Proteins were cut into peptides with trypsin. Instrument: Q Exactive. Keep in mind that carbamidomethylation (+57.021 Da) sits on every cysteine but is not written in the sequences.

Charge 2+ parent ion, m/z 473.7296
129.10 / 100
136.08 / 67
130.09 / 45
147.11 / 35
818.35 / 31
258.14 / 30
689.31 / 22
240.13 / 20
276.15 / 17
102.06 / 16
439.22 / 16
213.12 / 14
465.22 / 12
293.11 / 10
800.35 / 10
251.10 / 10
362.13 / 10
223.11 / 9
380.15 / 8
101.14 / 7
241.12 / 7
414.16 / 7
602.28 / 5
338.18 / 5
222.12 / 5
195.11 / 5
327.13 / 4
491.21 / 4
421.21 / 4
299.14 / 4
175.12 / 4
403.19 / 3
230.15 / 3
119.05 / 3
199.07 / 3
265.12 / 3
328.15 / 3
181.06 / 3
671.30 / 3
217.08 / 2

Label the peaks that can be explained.
147.11: y1 | 439.22: y3 | 602.28: y4 | 689.31: y5 | 258.14: b2 | 671.30: b5 | 800.35: b6 | 129.10: y1-H2O | 130.09: y1-NH3 | 421.21: y3-H2O | 240.13: b2-H2O | 241.12: b2-NH3 | 328.15: b3-NH3 | 491.21: b4-NH3 | 230.15: a2 | 465.22: parent-NH3++ | 199.07: internal ES-H2O | 217.08: internal ES | 223.11: internal SY-CO | 251.10: internal SY | 265.12: internal YE-CO | 293.11: internal YE | 299.14: internal YY-CO | 327.13: internal YY | 362.13: internal ESY-H2O | 380.15: internal ESY | 414.16: internal SYY | 136.08: Imm-Y

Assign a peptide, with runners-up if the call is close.
KESYYEK (confident, 99%)

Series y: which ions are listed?
y1, y3, y4 and y5.

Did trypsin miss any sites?
The count is 1, after K1.